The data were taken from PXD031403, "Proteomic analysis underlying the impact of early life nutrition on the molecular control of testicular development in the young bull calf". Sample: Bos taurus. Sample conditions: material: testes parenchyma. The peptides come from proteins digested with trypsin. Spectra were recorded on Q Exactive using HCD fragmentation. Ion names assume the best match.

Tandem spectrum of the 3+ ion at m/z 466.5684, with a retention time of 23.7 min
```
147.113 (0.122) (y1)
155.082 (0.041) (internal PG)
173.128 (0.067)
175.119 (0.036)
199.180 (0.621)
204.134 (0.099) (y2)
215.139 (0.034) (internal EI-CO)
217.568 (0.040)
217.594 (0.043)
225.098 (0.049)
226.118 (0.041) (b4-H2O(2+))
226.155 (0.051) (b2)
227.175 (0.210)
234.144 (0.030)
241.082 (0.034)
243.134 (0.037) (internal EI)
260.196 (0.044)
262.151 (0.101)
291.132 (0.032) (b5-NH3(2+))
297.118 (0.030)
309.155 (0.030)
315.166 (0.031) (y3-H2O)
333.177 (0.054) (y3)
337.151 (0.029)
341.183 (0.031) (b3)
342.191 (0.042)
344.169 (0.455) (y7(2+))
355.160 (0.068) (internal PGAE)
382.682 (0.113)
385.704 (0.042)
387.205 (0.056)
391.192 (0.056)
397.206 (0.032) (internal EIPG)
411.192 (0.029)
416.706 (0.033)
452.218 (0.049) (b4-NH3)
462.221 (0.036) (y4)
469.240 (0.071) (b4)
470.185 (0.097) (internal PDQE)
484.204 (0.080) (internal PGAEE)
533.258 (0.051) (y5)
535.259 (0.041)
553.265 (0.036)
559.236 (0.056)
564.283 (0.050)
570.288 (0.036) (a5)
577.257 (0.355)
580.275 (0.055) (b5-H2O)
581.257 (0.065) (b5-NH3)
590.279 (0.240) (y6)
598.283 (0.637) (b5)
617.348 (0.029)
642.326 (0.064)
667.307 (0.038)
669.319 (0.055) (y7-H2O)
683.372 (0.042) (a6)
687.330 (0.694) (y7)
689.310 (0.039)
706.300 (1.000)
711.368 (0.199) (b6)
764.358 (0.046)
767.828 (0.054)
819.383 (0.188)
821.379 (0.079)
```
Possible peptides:
#1 KPDQEIPGAEEGK [99%]
Molecular formula: C59H96N16O23; Error: -0.0 ppm; Share of listed intensity explained: 48%; Protein match: Nuclear autoantigenic sperm protein (NASP, Q2T9P4); Location: 231-243; Neutral mass: 1396.683 Da; Residues the ladder does not order: K1-P2
Likely co-fragmented peptide: LLEGEESR (2+), giving y1 175.12, b2 227.18, y2 262.15, y3 391.19, y5 577.26, y6 706.30, y7 819.38